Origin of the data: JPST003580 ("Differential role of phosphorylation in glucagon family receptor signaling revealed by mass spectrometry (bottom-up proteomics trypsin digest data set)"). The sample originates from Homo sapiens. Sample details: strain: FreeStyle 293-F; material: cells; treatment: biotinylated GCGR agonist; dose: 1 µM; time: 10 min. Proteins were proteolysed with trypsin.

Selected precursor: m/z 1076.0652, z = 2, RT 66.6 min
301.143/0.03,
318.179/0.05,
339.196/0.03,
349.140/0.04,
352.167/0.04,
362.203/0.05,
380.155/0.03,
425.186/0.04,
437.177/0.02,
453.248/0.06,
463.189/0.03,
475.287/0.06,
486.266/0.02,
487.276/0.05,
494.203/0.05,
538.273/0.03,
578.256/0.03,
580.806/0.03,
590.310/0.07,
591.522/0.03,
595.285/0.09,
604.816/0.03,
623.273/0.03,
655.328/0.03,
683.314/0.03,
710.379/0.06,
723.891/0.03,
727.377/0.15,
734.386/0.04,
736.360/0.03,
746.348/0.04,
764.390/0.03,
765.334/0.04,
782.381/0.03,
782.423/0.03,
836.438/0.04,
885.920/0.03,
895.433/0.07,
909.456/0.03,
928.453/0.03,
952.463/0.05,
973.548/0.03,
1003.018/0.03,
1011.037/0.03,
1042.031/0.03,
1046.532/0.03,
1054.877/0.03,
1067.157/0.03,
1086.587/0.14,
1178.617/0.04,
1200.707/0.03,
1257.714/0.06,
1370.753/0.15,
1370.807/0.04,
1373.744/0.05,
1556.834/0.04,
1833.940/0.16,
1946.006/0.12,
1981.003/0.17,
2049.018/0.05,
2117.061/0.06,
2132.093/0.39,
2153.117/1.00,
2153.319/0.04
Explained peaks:
318.179 → b3+
362.203 → y3+
475.287 → y4+
578.256 → b5-NH3+
590.310 → y5+
595.285 → b5+
727.377 → y6+
895.433 → b8+
952.463 → b9+
1003.018 → b18++
1086.587 → y9+
1178.617 → b11+
1370.753 → y12+
1556.834 → y14+
1833.940 → y16+
1981.003 → y17+
Possible sequences:
#1 AVFYNSVNGIIFVHDLTNK (99%)
Modified residues: none
Molecular formula: C100H151N25O28
Precursor error: -0.1 ppm
Cleavages seen: 13 of 18
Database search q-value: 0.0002